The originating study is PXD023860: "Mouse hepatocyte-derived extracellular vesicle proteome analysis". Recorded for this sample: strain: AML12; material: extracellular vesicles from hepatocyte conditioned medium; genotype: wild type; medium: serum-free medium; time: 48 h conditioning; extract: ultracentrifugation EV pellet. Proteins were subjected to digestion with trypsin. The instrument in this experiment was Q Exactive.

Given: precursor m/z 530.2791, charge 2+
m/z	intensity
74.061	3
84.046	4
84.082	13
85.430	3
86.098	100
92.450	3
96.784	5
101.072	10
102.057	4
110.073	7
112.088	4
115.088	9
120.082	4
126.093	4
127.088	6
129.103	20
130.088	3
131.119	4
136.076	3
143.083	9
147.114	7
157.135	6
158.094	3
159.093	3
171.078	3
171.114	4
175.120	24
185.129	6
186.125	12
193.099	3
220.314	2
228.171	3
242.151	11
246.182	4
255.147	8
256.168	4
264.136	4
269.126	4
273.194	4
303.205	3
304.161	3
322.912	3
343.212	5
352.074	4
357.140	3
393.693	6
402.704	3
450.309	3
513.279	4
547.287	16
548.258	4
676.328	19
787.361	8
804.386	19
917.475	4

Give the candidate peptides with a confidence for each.
AAIQESGVER
Probability: 0.99

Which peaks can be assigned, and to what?
175.120: y1; 304.161: y2; 547.287: y5; 676.328: y6; 804.386: y7; 402.704: y7++; 917.475: y8; 143.083: b2; 256.168: b3; 158.094: y1-NH3; 787.361: y7-NH3; 393.693: y7-H2O++; 115.088: a2; 228.171: a3; 157.135: int(AI-CO); 185.129: int(AI); 242.151: int(IQ); 84.046: immonium E-H2O; 86.098: immonium L/I; 101.072: immonium Q; 102.057: immonium E; 112.088: immonium R-NH3

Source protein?
Proteasome subunit beta type-6 (Psmb6, Q60692), residues 210 to 219.

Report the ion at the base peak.
The ion observed at m/z 86.098 is immonium L/I. It represents the immonium ion of leucine or isoleucine.

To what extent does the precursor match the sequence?
Calculated m/z: 530.2751; error: +7.6 ppm.

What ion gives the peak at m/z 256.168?
m/z 256.168 represents b3, namely the first 3 residues (AAI), charge 1+.